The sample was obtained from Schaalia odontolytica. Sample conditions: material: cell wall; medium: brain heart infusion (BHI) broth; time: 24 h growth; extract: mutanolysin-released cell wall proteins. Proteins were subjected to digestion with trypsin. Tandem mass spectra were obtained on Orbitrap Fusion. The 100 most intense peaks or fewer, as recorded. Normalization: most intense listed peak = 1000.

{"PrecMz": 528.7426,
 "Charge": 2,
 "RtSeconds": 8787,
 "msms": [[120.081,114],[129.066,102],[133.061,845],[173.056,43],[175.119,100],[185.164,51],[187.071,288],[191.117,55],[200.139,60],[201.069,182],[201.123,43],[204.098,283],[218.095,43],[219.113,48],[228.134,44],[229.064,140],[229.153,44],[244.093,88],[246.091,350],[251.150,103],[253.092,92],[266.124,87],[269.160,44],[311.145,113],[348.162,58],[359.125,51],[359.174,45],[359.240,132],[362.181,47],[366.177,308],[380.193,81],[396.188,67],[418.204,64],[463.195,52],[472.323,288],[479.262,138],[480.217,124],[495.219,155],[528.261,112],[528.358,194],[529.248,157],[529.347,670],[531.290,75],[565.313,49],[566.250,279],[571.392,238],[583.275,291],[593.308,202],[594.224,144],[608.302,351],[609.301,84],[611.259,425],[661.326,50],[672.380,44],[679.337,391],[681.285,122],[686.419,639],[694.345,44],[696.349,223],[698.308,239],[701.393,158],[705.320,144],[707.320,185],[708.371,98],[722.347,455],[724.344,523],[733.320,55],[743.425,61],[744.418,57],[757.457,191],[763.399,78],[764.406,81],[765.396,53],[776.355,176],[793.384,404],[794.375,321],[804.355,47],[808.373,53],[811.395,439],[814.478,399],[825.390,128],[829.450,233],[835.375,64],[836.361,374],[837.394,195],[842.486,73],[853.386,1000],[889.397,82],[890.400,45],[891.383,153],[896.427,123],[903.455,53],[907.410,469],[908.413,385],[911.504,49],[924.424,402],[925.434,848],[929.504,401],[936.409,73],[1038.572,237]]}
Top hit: MNLDHLEAN [very strong]
Modifications: none
Formula: C43H69N13O16S
Precursor mass error: +0.1 ppm
Matched intensity: 46%
Organism: Schaalia odontolytica
Observed mass: 1055.471 Da
Termini: one end was not made by the enzyme
Order not fixed by the main ion series: D4-H5
Labelled peaks:
133.061  y1
187.071  y2-NH3
200.139  internal NL-CO
204.098  y2
218.095  a2
228.134  internal NL
229.064  b2-NH3
246.091  b2
251.150  internal HL
253.092  internal DH
359.174  b3
362.181  internal HLE-H2O
366.177  internal LDH
380.193  internal HLE
479.262  internal LDHL
480.217  internal NLDH
495.219  internal DHLE
566.250  y5-NH3
611.259  b5
681.285  y6-NH3
696.349  a6
698.308  y6
707.320  b6-NH3
724.344  b6
793.384  y7-H2O
811.395  y7
825.390  a7
835.375  b7-H2O
836.361  b7-NH3
853.386  b7
896.427  a8
924.424  b8
925.434  y8